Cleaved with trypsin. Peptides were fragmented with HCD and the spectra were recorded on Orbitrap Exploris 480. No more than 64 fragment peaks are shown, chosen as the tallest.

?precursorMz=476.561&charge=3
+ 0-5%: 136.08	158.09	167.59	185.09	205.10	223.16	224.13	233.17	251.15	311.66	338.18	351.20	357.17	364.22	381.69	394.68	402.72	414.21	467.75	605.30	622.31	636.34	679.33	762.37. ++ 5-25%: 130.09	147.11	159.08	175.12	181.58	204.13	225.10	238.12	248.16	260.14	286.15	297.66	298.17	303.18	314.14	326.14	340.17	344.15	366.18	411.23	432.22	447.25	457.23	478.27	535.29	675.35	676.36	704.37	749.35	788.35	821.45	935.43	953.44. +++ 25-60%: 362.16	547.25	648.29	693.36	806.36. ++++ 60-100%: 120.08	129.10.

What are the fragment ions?
imm F 120.08, y7 806.36, b3 362.16, y5 648.29, y4 547.25, y2 303.18, y3 432.22, b2 225.10, b3-H2O 344.15, y6 749.35, y8 953.44, b4++ 238.12, y1 175.12, y7-H2O 788.35, b3++ 181.58, b6++ 340.17, y2-NH3 286.15, y8-H2O 935.43, internal GT 159.08, b4-H2O 457.23, b7-H2O++ 381.69, internal SHL 338.18, b7-H2O 762.37, y3-H2O 414.21, b6 679.33, internal HL 251.15, b5 622.31, y1-NH3 158.09, internal HL-CO 223.16, internal FG 205.10, b5++ 311.66, y7-H2O++ 394.68

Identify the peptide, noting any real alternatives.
{"HSHLFGTTDEQR": "99%"}
Probably mixed in: MKGTPSFGK (2+), giving y1 147.11, y2 204.13, b2 260.14, y3 351.20, y5 535.29, y6 636.34, y7 693.36, y8 821.45